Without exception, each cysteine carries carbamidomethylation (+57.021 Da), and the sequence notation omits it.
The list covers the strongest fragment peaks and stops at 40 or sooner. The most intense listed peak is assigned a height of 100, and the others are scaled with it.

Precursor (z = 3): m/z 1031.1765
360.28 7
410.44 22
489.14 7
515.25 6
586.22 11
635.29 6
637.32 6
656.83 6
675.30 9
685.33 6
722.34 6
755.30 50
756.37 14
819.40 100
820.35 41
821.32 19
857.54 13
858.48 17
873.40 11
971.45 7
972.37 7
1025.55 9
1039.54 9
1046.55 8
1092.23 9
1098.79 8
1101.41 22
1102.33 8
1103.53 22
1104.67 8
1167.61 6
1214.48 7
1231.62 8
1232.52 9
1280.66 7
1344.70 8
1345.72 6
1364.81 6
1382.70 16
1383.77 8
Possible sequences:
  SDGISGSVSTPGSGLLGFQLQGNIPSQM[Oxidation]NAR [very likely]
Mods: oxidation on M28; Formula: C129H211N39O47S; Monoisotopic mass: 3090.5040 Da; Precursor mass error: +1.2 ppm; Bond coverage: 9 of 30; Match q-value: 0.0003; Protein match: Apolipoprotein Bb, tandem duplicate 1 isoform X1 (apobb.1, A0A8M2B7H0); Protein's organism: Danio rerio; Observed mass: 3090.508 Da; Residues whose order the peaks leave open: S1-T10, P11-Q19, N23-I24, Q27-M28, N29-R31
Assigned peaks:
- y3, 360.28
- y7^2+, 410.44
- b7-H2O, 586.22
- y5, 635.29
- a8, 675.30
- b8-H2O, 685.33
- y6, 722.34
- y7, 819.40
- y7 13C, 820.35
- b10-H2O, 873.40
- p-H2O^3+, 1025.55
- y9, 1046.55
- y21-H2O^2+, 1092.23
- y21^2+, 1101.41
- y10, 1103.53
- y10 13C, 1104.67
- y11, 1231.62
- y12, 1344.70
- y12 13C, 1345.72

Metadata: The sample under study is from Danio rerio. Digestion protease: trypsin. The peptide ions were fragmented by HCD; the mass spectrometer was LTQ Orbitrap. Low-resolution MS/MS; allow 0.5 m/z on fragment masses.